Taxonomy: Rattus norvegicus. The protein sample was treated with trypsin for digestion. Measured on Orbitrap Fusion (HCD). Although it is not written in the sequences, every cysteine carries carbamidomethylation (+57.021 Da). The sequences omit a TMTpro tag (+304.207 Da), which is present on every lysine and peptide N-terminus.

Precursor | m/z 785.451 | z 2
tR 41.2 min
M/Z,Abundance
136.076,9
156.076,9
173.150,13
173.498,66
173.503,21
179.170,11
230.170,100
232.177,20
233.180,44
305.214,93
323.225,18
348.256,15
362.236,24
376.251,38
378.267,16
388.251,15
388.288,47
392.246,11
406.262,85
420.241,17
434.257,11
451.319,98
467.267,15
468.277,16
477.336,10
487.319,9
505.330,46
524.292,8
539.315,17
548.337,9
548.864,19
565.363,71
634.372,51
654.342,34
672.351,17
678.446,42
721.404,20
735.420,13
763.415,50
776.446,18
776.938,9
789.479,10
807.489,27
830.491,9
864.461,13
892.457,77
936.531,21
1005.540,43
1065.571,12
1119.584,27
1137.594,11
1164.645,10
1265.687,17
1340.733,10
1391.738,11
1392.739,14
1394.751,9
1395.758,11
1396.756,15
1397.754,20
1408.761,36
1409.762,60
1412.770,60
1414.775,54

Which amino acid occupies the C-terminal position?
K (lysine).

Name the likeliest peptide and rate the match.
TVEEELNK (0.99)

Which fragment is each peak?
305.214 [intact tag], 378.267 [a1], 406.262 [b1], 451.319 [y1], 477.336 [a2], 487.319 [b2-H2O], 505.330 [b2], 548.337 [y2-NH3], 565.363 [y2], 634.372 [b3], 678.446 [y3], 735.420 [a4], 763.415 [b4], 776.446 [p-H2O^2+], 776.938 [p-NH3^2+], 789.479 [y4-H2O], 807.489 [y4], 864.461 [a5], 892.457 [b5], 936.531 [y5], 1005.540 [b6], 1065.571 [y6], 1119.584 [b7], 1164.645 [y7]